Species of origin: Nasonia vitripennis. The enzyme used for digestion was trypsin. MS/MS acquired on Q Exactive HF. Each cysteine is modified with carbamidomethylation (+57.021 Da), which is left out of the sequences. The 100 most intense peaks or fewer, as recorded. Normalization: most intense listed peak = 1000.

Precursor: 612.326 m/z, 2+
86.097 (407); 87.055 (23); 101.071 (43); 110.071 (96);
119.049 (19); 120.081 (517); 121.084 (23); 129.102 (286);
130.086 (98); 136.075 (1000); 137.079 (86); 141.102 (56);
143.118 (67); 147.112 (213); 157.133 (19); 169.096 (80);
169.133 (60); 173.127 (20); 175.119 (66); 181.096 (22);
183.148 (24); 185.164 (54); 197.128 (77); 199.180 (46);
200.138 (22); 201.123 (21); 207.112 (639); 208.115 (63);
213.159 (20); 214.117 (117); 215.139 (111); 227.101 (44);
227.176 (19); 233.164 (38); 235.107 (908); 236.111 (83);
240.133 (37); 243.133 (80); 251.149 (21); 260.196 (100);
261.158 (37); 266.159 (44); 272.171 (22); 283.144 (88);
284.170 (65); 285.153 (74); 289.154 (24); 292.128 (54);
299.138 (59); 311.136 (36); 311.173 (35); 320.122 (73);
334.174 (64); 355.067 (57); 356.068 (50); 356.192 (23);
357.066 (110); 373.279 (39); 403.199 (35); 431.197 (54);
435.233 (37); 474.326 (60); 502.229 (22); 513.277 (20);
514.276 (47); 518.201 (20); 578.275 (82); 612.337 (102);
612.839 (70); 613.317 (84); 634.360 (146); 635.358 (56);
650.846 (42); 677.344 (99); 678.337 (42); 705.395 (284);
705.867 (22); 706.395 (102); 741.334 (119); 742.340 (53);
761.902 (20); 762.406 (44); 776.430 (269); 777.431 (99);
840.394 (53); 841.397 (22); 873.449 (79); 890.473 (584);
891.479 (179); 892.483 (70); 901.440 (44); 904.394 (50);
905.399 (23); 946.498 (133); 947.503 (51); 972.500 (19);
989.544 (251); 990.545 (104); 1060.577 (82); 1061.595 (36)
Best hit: YAVNAACTILK
P(correct): 99%
Modified residues: only the fixed ones | Intensity explained: 65% | Bond coverage: 10 of 10 | Source protein: T-complex protein 1 subunit theta (100116313, A0A7M7J578) | Neutral mass: 1222.637 Da | Residues whose order the peaks leave open: none
Fragment matches: y1 +K (147.11), y2 +L (260.20), y3 +I (373.28), y4 +T (474.33), y5 +C (634.36), y6 +A (705.40), y7 +A (776.43), y8 +N (890.47), y9 +V (989.54), y10 +A (1060.58), b2 +YA (235.11), b3 +V (334.17), y1-H2O (129.10), y1-NH3 (130.09), y8-NH3 (873.45), b5-NH3 (502.23), a2 (207.11), int(TI-H2O) (197.13), int(IL-CO) (199.18), int(VN) (214.12), int(TI) (215.14), int(IL) (227.18), int(AVN) (285.15), int(AVNA) (356.19), immonium L/I (86.10), immonium N (87.06), immonium Y (136.08), immonium Y isotope (137.08), a2 isotope (208.12), b2 isotope (236.11), y5 isotope (635.36), y6 isotope (706.40), y7 isotope (777.43), y8 isotope (891.48), y8 2nd isotope (892.48), y9 isotope (990.55)